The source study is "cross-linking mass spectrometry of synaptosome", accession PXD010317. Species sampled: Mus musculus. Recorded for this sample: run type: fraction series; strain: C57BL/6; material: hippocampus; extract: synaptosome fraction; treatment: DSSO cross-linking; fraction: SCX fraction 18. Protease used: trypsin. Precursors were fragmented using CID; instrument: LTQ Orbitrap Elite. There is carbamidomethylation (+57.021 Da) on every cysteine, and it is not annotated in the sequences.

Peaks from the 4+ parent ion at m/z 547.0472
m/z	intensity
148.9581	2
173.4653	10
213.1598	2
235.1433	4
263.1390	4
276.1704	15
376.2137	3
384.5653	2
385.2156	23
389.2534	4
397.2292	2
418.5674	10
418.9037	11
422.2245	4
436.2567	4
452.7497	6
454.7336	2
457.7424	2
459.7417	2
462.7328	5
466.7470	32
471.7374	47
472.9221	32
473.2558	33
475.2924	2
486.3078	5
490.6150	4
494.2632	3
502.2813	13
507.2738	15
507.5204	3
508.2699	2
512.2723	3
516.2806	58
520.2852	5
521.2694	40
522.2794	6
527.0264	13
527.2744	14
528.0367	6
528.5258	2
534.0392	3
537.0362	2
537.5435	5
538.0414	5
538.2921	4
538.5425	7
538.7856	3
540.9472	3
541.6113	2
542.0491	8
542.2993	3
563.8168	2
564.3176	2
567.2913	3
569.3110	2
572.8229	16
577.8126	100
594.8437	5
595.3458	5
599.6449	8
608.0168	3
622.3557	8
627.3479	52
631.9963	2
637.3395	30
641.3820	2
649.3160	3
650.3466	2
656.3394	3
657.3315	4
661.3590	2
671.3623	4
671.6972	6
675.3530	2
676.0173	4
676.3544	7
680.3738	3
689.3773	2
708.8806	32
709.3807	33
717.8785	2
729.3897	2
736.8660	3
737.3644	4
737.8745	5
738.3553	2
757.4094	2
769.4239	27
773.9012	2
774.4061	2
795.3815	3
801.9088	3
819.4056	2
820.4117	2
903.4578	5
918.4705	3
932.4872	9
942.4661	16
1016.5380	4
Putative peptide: FKLPPGEYVLVPSTFEPHK
Probability: 0.99
Other candidates: n/a
Mods: none; Elemental formula: C106H157N23O27; Monoisotopic mass: 2184.1619 Da; Error: -1.0 ppm; Neutral mass: 2184.160 Da; Order not fixed by the main ion series: F1-K2, G6-E7, P12-T14, F15-K19
Marked peaks:
int(VL): 213.1598
b4-NH3++: 235.1433
int(YV): 263.1390
b2+: 276.1704
b7-H2O++: 376.2137
b7++: 385.2156
b3+: 389.2534
y11+++: 418.5674
y11+++ M+1: 418.9037
b8-H2O++: 457.7424
y8-H2O++: 462.7328
b8++: 466.7470
y8++: 471.7374
y12+++: 472.9221
y12+++ M+1: 473.2558
int(YVLV): 475.2924
b4+: 486.3078
b9-H2O++: 507.2738
b9++: 516.2806
y9++: 521.2694
b10-H2O++: 563.8168
b10-H2O++ M+1: 564.3176
y15+++: 567.2913
b10++: 572.8229
y10++: 577.8126
y16+++: 599.6449
b11++: 622.3557
y11++: 627.3479
y17+++: 637.3395
y5+: 657.3315
y12++: 708.8806
y12++ M+1: 709.3807
b7+: 769.4239
y14++: 801.9088
b8+: 932.4872
y8+: 942.4661